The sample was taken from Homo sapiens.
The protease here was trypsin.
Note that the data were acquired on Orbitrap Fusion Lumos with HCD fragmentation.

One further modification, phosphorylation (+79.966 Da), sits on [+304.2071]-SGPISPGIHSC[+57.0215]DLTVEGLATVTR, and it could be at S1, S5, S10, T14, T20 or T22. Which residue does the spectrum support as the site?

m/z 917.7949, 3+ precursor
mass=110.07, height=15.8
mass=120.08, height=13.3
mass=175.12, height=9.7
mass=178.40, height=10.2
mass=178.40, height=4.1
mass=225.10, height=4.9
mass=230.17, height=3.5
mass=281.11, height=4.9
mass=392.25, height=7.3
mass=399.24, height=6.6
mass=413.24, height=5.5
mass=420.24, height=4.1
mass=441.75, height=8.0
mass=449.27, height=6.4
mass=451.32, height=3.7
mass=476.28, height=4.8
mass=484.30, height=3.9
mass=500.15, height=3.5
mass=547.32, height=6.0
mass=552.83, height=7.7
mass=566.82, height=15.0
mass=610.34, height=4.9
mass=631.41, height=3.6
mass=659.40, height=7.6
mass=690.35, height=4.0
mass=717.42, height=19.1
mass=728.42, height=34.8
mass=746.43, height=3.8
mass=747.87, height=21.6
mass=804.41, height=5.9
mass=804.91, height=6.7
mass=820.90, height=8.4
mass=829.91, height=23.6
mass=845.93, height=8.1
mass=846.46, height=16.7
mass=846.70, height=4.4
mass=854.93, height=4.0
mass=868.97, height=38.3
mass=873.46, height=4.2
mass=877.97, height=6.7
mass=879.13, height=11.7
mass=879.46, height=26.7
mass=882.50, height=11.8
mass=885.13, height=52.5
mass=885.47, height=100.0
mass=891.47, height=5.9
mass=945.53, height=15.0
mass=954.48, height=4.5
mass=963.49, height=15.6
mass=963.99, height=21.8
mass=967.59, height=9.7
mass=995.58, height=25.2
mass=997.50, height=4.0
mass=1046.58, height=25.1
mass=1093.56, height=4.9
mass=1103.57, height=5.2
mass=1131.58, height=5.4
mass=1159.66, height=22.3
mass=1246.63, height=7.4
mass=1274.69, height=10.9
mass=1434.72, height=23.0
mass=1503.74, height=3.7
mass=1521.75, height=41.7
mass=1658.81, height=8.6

Fits S5, not S1: b1 at 392.25, b2 at 449.27 and b4 at 659.40. S5, not S10, is consistent with y15^2 at 829.91, y18^2 at 963.49 and y14 at 1521.75. Ion(s) y15^2 at 829.91, y10 at 1046.58 and y14 at 1521.75: match for S5, no match for T14. It sits on S5: [+304.2071]-SGPIS[+79.9663]PGIHSC[+57.0215]DLTVEGLATVTR.

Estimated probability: 0.99
Fragment annotation:
ion	m/z
H immonium	110.07
y1	175.12
internal HS	225.10
b1	392.25
b2	449.27
y4	476.28
internal HSC[+57.0215]D	500.15
y5	547.32
b9-H3PO4^2	566.82
b10-H3PO4^2	610.34
a4	631.41
b4	659.40
b11-H3PO4^2	690.35
y7	717.42
b5-H3PO4	728.42
b12-H3PO4^2	747.87
b13-H3PO4^2	804.41
b13-H3PO4^2 13C	804.91
y15-H2O^2	820.90
y15^2	829.91
y8	846.46
b14-H3PO4^2	854.93
b7-H3PO4	882.50
parent-H3PO4^3	885.13
parent-H3PO4^3 13C	885.47
y9	945.53
y18-H2O^2	954.48
y18^2	963.49
y18^2 13C	963.99
b8-H3PO4	995.58
b17-H3PO4^2	997.50
y10	1046.58
b8	1093.56
y22-H3PO4^2	1131.58
y11	1159.66
y12	1274.69
y13	1434.72
y14-H2O	1503.74
y14	1521.75
y15	1658.81